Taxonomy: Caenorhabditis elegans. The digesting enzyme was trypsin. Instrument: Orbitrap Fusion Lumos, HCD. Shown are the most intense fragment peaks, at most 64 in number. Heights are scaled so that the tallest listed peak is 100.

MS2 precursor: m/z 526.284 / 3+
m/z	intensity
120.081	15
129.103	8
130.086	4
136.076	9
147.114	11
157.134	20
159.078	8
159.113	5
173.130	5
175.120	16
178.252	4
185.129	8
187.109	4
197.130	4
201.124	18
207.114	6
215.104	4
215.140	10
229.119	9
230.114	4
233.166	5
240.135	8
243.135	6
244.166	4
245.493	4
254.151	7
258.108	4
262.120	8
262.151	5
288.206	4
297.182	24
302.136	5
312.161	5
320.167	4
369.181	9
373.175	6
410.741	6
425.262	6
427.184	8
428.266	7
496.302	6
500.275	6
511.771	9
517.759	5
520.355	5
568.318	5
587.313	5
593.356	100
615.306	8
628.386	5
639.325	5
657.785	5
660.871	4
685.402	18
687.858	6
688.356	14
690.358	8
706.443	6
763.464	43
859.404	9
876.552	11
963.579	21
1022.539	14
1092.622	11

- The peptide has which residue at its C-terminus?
  Lysine (K)

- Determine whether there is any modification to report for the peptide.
  None to report.

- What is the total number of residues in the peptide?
  A total of 13 residues.

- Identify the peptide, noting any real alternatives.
    AIQEISDYHFLIK (prob. 99%)

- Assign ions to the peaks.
  a2 = 157.13 | F immonium = 120.08 | y8 = 1022.54 | y11-NH3²⁺ = 688.36 | y1 = 147.11 | Y immonium = 136.08 | y8²⁺ = 511.77 | b2 = 185.13 | y1-H2O = 129.10 | y11-H2O²⁺ = 687.86 | y6²⁺ = 410.74 | y9²⁺ = 568.32 | y4 = 520.36 | y1-NH3 = 130.09

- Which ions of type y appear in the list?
  y1, y4, y6, y8 and y9.

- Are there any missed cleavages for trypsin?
  It has none.